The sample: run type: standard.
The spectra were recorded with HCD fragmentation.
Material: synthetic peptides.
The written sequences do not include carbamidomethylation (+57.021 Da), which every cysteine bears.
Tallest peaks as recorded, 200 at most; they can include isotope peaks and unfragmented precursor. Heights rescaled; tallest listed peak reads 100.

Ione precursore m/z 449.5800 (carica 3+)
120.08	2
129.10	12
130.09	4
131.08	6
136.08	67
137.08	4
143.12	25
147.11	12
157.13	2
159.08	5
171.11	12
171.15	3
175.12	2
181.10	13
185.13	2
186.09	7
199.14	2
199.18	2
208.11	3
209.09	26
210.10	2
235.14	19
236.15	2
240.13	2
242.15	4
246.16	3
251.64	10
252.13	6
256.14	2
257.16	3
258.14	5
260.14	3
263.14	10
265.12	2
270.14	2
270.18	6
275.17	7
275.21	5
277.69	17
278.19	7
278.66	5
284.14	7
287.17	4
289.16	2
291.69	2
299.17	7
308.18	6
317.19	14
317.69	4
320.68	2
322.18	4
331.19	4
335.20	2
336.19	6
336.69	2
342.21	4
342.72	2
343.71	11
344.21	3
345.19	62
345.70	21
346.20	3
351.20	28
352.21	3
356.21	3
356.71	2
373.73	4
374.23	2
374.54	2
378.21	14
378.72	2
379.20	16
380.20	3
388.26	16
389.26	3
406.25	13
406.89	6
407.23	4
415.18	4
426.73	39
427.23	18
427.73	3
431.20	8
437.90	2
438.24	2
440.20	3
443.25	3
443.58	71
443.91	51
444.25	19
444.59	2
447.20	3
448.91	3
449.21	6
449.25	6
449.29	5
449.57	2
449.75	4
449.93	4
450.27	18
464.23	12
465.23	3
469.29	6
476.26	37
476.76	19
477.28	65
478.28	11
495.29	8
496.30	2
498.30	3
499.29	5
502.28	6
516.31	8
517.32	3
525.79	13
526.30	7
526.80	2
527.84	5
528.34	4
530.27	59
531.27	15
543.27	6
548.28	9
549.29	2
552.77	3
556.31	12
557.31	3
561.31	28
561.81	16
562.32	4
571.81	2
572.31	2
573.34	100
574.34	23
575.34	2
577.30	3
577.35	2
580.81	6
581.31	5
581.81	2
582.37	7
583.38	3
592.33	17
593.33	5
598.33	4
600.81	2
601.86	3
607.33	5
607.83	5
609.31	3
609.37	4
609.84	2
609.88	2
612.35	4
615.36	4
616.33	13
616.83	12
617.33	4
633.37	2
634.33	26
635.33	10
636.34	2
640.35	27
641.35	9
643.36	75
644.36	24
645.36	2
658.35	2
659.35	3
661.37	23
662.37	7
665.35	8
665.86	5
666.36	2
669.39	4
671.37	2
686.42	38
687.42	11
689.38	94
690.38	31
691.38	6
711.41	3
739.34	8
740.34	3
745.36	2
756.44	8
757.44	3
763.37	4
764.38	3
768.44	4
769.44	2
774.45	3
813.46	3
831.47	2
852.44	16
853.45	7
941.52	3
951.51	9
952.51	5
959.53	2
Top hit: QPAVVYPWMKK
How sure: very high, 99%
Runners-up: none close
Formula: C65H99N15O14S | Bond coverage: 10 of 10
Ions assigned:
y1+	147.11
y2+	275.21
y3+	406.25
y4+	592.33
y5+	689.38
y5++	345.19
y6+	852.44
y6++	426.73
y7+	951.51
y7++	476.26
y8++	525.79
y9++	561.31
y9+++	374.54
y10++	609.84
y10+++	406.89
b5+	495.29
b6+	658.35
b10++	600.81
y1-H2O+	129.10
y1-NH3+	130.09
b2-H2O+	208.11
b2-NH3+	209.09
b4-H2O+	378.21
b4-NH3+	379.20
b5-H2O+	477.28
b6-H2O+	640.35
parent-H2O+++	443.58
internal-AV-CO	143.12
internal-AV	171.11
internal-VV-CO	171.15
internal-VV	199.14
internal-VY-CO	235.14
internal-PW-CO	256.14
internal-MK	260.14
internal-VY	263.14
internal-AVV	270.18
internal-PW	284.14
internal-PWM	415.18
internal-PWMK	543.27
Imm-Y	136.08
Imm-Y iso1	137.08
b2-NH3+ iso1	210.10
internal-VY-CO iso1	236.15
y5++ iso1	345.70
y5++ iso2	346.20
b4-NH3+ iso1	380.20
y10+++ iso1	407.23
y6++ iso1	427.23
y6++ iso2	427.73
parent-H2O+++ iso1	443.91
parent-H2O+++ iso2	444.25
y7++ iso1	476.76
b5-H2O+ iso1	478.28
b5+ iso1	496.30
y8++ iso1	526.30
y8++ iso2	526.80
y9++ iso1	561.81
y9++ iso2	562.32
y4+ iso1	593.33
b6-H2O+ iso1	641.35
y5+ iso1	690.38
y5+ iso2	691.38
y6+ iso1	853.45
y7+ iso1	952.51
Likely co-fragmented peptide: EYRVLLGQLQK/3 at m/z 449.60, with y2+ 275.17, y3+ 388.26, b3+ 449.21, y4+ 516.31, b4+ 548.28, y5+ 573.34, b5+ 661.37, y6+ 686.42, b6+ 774.45, b7+ 831.47, b8+ 959.53